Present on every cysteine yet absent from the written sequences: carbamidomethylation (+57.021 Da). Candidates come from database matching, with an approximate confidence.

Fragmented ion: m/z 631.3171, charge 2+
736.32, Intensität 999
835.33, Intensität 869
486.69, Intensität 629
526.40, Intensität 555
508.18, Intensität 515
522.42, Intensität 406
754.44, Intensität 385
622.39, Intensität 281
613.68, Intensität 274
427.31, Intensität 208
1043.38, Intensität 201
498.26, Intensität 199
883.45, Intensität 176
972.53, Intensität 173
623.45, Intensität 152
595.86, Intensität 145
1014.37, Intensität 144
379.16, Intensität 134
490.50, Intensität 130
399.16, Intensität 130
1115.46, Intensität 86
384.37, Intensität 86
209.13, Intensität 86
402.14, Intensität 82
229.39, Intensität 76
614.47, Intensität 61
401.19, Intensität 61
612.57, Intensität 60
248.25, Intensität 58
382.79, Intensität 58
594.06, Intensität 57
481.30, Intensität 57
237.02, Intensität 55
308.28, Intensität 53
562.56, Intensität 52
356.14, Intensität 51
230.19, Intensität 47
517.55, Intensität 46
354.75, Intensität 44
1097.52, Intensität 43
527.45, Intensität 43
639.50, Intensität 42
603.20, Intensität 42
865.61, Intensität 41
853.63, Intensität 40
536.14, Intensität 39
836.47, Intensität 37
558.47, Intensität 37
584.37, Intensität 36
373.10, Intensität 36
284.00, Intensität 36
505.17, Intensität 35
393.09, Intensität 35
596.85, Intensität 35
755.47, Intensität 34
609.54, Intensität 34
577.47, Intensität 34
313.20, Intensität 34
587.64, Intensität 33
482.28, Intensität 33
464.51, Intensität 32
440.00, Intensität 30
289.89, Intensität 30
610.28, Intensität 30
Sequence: AFAHVIDEMTK - 99%
Formula: C56H88N14O17S
Explained intensity: 74%
Bond coverage: 10 of 10
Source protein: Adenine phosphoribosyltransferase (apt, A0A5D0WVL9)
Protein positions: 32-42
Stretches of unproven order: none
Peak annotations: 736.32 (y(6)), 835.33 (y(7)), 486.69 (y(8)++), 526.40 (b(5)), 508.18 (y(4)), 522.42 (y(9)++), 754.44 (b(7)), 622.39 (precursor-H2O++), 427.31 (b(4)), 1043.38 (y(9)), 498.26 (a(5)), 883.45 (b(8)), 972.53 (y(8)), 595.86 (y(10)++), 1014.37 (b(9)), 379.16 (y(3)), 399.16 (a(4)), 1115.46 (b(10)), 248.25 (y(2)), 1097.52 (b(10)-H2O), 527.45 (b(5) M+1), 639.50 (b(6)), 836.47 (y(7) M+1), 755.47 (b(7) M+1)

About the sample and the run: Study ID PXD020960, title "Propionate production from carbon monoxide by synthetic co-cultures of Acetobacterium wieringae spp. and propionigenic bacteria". Species listed for the study: Acetobacterium wieringae and Anaerotignum neopropionicum DSM 3847. The digest was prepared with trypsin. Data were collected with CID fragmentation on LTQ Orbitrap. Expect fragment mass errors of up to 0.5 m/z.